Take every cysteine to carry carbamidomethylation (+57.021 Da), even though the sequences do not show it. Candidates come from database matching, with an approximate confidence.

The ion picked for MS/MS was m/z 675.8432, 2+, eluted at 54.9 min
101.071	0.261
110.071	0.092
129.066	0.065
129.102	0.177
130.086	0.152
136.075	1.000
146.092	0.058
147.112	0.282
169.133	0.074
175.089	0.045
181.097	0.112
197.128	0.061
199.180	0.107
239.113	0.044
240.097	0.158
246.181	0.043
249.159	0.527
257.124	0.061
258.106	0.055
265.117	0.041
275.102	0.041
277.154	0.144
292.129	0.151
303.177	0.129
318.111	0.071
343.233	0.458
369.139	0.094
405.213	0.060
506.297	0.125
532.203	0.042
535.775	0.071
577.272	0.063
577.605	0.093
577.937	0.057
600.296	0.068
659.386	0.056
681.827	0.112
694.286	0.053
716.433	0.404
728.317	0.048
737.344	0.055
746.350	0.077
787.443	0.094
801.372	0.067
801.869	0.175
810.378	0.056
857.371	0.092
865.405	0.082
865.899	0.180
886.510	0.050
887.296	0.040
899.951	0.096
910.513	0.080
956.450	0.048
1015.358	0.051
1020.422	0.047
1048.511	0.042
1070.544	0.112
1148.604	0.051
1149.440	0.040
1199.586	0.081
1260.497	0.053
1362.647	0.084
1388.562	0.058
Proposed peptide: AMDFVQLKDQR
Confidence in the match: 90%
Molecular formula: C58H95N17O18S
Explained intensity: 11%
Bond coverage: 6 of 10
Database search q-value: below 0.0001
Order taken from the database: A1-M2, L7-D9, Q10-R11
Peaks accounted for:
101.071	0.261 [Imm-Q]
110.071	0.092 [?]
129.066	0.065 [?]
129.102	0.177 [?]
130.086	0.152 [?]
136.075	1.000 [?]
146.092	0.058 [?]
147.112	0.282 [?]
169.133	0.074 [?]
175.089	0.045 [a2]
181.097	0.112 [?]
197.128	0.061 [?]
199.180	0.107 [?]
239.113	0.044 [?]
240.097	0.158 [?]
246.181	0.043 [?]
249.159	0.527 [?]
257.124	0.061 [?]
258.106	0.055 [?]
265.117	0.041 [?]
275.102	0.041 [?]
277.154	0.144 [?]
292.129	0.151 [?]
303.177	0.129 [y2]
318.111	0.071 [b3]
343.233	0.458 [?]
369.139	0.094 [?]
405.213	0.060 [?]
506.297	0.125 [?]
532.203	0.042 [?]
535.775	0.071 [?]
577.272	0.063 [?]
577.605	0.093 [?]
577.937	0.057 [?]
600.296	0.068 [?]
659.386	0.056 [y5]
681.827	0.112 [?]
694.286	0.053 [?]
716.433	0.404 [?]
728.317	0.048 [?]
737.344	0.055 [?]
746.350	0.077 [?]
787.443	0.094 [y6]
801.372	0.067 [?]
801.869	0.175 [?]
810.378	0.056 [?]
857.371	0.092 [?]
865.405	0.082 [?]
865.899	0.180 [?]
886.510	0.050 [y7]
887.296	0.040 [?]
899.951	0.096 [?]
910.513	0.080 [?]
956.450	0.048 [?]
1015.358	0.051 [?]
1020.422	0.047 [?]
1048.511	0.042 [b9]
1070.544	0.112 [?]
1148.604	0.051 [y9]
1149.440	0.040 [?]
1199.586	0.081 [?]
1260.497	0.053 [?]
1362.647	0.084 [?]
1388.562	0.058 [?]
Another precursor seems to contribute: IYQQEYECGHPLYPVK, 3+, precursor 675.32. Ions: y1 147.112, y2 246.181, b2 277.154, y3 343.233, b3 405.213, y4 506.297, y6 716.433, y8 910.513, y9 1070.544, y10 1199.586, y11 1362.647

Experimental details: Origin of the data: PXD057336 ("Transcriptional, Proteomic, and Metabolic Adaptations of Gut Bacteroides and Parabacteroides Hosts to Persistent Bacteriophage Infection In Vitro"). Protein digestion was performed with trypsin. Instrument: Orbitrap Exploris 480, HCD.